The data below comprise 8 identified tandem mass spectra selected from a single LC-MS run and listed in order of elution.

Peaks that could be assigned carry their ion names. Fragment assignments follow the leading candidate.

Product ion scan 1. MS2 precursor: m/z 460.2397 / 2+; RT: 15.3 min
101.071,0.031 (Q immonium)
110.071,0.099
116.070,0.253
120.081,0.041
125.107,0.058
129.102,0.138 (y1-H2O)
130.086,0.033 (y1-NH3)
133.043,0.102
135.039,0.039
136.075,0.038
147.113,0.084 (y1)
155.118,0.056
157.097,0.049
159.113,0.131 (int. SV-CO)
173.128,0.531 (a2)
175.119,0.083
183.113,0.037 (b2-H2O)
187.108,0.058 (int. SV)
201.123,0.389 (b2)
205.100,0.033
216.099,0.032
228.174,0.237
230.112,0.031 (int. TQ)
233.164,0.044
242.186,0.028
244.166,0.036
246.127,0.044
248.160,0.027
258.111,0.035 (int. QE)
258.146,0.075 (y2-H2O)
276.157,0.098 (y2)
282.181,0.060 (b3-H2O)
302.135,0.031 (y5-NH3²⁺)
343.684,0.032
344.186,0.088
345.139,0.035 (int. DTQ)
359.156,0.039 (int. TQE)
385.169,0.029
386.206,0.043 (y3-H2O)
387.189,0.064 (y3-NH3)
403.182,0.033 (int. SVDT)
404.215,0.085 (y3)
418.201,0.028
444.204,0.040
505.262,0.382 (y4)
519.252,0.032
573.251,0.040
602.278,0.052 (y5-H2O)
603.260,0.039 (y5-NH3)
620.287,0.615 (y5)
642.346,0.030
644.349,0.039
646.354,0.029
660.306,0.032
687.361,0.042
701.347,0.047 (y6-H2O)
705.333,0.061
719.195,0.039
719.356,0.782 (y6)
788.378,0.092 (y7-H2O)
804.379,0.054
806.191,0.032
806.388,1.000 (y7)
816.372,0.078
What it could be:
1. LSVDTQEK (confident, 99%)

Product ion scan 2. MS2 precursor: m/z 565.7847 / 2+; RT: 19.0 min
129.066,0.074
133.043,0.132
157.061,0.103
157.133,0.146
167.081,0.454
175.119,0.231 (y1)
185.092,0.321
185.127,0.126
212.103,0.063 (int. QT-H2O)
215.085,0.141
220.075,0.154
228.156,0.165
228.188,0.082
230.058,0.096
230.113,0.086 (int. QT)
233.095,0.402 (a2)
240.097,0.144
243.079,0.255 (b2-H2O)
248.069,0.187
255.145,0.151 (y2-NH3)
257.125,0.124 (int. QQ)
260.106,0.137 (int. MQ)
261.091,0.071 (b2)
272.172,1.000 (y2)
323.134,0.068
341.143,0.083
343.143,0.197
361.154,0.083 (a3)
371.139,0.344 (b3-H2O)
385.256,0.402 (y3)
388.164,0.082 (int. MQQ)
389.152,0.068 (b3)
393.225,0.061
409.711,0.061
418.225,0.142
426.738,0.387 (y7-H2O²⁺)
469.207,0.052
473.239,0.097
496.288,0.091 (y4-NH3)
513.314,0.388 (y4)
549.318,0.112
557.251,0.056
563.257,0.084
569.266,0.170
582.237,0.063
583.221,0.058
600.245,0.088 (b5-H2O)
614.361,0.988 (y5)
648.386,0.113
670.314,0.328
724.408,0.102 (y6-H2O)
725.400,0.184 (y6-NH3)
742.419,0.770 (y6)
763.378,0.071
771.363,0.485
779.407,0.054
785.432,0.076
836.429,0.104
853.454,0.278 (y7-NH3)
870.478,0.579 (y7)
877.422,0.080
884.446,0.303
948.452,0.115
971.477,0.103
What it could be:
1. EMQQTQLPR (confident, 99%)

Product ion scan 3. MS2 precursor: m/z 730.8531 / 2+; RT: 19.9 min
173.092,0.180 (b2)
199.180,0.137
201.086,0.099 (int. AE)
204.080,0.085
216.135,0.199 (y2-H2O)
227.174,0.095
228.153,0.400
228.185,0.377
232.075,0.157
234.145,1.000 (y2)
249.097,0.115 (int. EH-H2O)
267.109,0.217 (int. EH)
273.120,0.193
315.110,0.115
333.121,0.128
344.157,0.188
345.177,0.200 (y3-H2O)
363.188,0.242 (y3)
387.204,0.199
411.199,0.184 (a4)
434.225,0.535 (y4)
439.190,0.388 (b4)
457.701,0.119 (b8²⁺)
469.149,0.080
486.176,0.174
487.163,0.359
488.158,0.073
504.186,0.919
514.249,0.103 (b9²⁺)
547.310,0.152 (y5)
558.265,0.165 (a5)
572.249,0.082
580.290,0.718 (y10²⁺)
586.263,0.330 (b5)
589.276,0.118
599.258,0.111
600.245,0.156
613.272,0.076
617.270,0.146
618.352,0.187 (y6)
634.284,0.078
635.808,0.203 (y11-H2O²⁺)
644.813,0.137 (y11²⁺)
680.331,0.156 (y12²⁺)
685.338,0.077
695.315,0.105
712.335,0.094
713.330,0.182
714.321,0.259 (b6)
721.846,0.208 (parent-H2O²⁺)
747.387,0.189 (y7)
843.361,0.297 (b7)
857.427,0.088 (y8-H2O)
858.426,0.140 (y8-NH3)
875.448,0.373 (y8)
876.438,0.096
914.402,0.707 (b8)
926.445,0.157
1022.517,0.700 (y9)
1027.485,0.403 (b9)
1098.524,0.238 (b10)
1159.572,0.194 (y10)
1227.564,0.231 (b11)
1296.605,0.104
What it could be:
1. TAEHFQEAIAESK (confident, 99%)

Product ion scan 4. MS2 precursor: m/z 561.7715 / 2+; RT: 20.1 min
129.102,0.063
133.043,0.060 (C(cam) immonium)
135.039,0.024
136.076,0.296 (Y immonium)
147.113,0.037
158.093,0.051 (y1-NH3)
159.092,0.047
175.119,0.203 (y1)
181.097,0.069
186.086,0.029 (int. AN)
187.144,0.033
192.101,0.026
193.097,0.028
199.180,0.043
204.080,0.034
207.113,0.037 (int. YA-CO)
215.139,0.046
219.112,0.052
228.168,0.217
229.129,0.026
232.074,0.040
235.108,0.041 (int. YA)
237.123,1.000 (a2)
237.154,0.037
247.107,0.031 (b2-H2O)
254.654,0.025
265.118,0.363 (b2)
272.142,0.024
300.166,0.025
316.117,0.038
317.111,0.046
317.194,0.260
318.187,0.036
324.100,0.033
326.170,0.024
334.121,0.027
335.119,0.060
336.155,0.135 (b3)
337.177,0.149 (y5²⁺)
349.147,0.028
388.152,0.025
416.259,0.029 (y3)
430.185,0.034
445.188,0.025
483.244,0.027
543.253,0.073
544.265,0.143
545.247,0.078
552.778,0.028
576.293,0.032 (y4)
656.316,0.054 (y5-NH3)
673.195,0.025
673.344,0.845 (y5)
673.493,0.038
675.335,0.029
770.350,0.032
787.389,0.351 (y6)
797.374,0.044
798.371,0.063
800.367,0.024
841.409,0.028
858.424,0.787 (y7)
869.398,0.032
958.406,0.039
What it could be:
1. TYANPC(cam)QLR (confident, 99%)

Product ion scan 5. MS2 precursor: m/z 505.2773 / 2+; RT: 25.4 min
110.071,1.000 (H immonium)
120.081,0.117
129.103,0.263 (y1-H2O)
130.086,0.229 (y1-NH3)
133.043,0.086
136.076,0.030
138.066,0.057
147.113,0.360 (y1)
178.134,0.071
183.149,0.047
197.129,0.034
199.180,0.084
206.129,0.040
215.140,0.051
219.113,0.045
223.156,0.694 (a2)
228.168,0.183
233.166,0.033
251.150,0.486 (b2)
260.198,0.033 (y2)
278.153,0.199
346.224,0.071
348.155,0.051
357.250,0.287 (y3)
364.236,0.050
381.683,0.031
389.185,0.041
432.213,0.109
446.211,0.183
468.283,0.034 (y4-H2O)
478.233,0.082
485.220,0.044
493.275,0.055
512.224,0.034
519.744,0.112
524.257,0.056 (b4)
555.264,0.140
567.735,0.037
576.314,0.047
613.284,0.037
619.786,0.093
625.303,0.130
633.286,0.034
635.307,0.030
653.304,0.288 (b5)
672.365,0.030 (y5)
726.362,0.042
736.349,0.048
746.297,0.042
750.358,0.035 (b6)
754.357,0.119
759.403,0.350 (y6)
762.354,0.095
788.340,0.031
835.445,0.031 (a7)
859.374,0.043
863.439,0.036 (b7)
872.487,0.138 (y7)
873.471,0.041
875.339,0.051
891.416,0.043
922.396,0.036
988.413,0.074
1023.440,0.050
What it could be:
1. HISWEPIK (confident, 99%)

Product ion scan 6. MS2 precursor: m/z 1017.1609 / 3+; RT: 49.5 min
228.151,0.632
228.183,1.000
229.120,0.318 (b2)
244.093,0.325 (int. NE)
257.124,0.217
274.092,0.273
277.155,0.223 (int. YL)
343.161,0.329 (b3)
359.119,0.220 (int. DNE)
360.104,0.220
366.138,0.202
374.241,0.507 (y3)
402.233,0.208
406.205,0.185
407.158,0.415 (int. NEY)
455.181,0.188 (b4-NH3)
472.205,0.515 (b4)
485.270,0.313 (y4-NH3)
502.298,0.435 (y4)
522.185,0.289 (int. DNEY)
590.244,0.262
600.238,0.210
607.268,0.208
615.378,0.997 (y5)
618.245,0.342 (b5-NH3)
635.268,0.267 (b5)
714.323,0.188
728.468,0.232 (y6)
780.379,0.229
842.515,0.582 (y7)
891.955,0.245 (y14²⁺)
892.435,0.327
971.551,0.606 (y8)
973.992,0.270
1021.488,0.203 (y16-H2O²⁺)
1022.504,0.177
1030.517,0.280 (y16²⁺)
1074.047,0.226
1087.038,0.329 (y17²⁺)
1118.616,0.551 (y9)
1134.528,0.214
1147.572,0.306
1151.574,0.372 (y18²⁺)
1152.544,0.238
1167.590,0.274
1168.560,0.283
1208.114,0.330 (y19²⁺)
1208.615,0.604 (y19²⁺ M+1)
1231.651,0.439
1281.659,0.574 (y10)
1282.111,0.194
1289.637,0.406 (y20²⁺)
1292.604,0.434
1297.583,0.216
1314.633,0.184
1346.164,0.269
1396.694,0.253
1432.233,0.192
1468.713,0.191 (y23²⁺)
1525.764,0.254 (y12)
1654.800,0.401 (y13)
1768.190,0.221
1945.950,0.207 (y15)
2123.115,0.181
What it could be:
1. LDNEYLELNYKEDEYFENIIQNLK (confident, 99%)

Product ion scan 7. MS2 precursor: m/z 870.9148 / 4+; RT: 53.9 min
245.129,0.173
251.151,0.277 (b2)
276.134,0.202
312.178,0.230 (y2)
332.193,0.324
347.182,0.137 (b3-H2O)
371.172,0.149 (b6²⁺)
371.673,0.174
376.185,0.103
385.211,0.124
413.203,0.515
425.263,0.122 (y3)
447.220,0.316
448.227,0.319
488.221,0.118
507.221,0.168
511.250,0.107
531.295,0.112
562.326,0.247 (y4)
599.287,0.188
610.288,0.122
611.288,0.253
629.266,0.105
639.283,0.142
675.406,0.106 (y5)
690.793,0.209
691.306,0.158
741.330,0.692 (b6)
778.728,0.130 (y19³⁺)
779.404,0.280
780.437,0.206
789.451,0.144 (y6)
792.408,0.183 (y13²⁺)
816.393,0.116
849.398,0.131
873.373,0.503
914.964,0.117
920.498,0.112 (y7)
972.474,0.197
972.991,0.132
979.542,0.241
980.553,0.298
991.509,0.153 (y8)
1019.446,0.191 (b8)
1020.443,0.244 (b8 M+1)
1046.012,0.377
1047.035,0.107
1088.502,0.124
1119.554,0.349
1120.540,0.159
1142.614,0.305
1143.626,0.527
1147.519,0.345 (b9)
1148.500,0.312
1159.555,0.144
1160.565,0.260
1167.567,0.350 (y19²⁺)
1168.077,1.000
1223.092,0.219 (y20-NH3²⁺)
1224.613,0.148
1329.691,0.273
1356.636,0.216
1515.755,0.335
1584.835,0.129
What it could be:
1. HLNFNDMFQPFFDMIHQAQQAMNLHLHR (fairly confident, 90%)

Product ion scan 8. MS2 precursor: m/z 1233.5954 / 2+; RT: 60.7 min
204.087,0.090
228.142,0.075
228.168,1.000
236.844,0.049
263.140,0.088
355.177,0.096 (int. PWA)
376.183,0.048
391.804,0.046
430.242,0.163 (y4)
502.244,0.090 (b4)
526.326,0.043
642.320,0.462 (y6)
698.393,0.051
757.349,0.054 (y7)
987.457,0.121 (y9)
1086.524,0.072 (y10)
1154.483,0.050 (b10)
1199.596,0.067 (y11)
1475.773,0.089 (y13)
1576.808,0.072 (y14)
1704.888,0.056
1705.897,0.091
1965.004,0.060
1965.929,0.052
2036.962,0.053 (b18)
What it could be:
1. FPWAMEGATYILVMVDPDAPSR (confident, 99%)

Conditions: The sample analysed here came from Equus caballus. Paired proteomic comparison of seminal plasma and spermatozoa fractions obtained from the same ejaculates of adult stallions. The aim is to compare abundance-based functional specialization between the two semen compartments. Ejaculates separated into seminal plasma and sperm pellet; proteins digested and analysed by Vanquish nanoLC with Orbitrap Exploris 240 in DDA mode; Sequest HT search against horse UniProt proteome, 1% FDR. Experimental condition: material: seminal plasma. Digestion was done with trypsin. Tandem mass spectra were obtained by HCD.